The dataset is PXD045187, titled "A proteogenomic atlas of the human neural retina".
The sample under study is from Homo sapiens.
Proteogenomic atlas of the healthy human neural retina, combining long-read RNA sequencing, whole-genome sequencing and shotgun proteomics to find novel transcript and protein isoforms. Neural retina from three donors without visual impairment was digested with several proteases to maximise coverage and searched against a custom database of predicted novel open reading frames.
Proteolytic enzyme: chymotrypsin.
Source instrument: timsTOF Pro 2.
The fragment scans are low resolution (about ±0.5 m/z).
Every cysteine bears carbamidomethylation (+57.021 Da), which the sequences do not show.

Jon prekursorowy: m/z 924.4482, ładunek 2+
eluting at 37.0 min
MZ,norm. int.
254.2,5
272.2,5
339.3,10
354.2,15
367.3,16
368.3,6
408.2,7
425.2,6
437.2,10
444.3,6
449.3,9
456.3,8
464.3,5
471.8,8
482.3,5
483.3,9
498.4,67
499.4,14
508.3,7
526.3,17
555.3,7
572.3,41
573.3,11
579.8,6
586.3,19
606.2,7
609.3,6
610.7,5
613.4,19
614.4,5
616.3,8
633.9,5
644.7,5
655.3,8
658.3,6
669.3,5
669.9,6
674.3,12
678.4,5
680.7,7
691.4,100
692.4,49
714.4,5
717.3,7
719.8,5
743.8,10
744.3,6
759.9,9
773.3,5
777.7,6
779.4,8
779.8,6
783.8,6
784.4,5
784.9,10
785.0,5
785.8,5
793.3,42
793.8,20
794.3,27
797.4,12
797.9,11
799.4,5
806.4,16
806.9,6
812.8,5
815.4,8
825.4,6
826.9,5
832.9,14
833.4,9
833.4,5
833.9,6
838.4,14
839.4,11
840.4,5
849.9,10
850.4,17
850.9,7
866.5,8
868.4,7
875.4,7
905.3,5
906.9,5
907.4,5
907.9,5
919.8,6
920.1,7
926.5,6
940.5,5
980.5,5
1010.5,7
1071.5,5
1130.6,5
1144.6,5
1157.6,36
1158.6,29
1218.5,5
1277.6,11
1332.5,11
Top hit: QQPAFPAQAAFPQQTAF
Match probability: 60%
Alternatives: none in contention
Neutral mass: 1846.882 Da
Marked peaks: y6+ (691.4), y6+ M+1 (692.4), b5+ (572.3), b11+ (1157.6), b11+ M+1 (1158.6), b8-H2O+ (850.4), b3+ (354.2), y7+ (838.4), y6-NH3+ (674.3), b5+ M+1 (573.3), y4-NH3+ (449.3), b4-NH3+ (408.2), b5-NH3+ (555.3), b8+ (868.4), b10+ (1010.5), b4+ (425.2), b6+ (669.3), y9+ (980.5)